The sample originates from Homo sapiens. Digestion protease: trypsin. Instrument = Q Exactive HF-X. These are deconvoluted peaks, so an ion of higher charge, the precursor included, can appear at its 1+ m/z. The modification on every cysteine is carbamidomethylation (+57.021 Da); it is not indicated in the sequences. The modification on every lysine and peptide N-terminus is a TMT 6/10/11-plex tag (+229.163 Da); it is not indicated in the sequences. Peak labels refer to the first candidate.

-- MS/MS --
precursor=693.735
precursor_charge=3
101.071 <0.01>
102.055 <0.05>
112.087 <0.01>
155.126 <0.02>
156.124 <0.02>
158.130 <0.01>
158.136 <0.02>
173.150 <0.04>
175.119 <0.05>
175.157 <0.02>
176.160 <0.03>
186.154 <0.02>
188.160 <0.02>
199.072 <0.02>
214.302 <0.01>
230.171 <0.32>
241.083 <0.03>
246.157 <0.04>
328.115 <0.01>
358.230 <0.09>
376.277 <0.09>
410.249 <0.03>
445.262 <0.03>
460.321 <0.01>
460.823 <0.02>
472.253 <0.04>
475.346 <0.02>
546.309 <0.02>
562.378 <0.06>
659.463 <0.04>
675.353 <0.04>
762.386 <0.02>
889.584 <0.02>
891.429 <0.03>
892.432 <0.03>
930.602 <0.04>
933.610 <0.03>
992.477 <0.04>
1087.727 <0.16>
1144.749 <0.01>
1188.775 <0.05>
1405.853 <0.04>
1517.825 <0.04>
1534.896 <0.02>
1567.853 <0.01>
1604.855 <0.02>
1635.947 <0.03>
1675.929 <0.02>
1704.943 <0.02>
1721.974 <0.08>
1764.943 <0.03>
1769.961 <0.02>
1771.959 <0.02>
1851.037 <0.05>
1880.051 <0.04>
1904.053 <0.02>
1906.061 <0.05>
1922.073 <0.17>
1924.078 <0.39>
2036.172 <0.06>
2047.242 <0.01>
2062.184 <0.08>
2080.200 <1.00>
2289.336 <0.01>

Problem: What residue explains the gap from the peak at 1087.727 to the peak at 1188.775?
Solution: The residue mass of threonine (T) is 101.048, which matches the gap of 101.048.

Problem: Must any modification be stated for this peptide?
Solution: No.

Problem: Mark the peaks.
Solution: immonium Q at 101.07, immonium E at 102.06, cleaved tag at 230.17, b1+ at 358.23, y1+ at 376.28, b2+ at 445.26, y4++ at 460.32, y2+ at 475.35, b3+ at 546.31, y3+ at 562.38, b4+ at 675.35, b5+ at 762.39, b6+ at 891.43, b7+ at 992.48, y6+ at 1087.73, y7+ at 1188.78, b10+ at 1517.83, b11+ at 1604.86, y12-NH3+ at 1704.94, y12+ at 1721.97

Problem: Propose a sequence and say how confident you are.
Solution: QSTESETPAKSVK (confident, 99%)

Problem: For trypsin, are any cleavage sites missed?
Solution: No cut occurred after K10, so the count is 1.

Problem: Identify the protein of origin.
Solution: GRB2-associated-binding protein 1 (GAB1, Q13480), residues 682 to 694.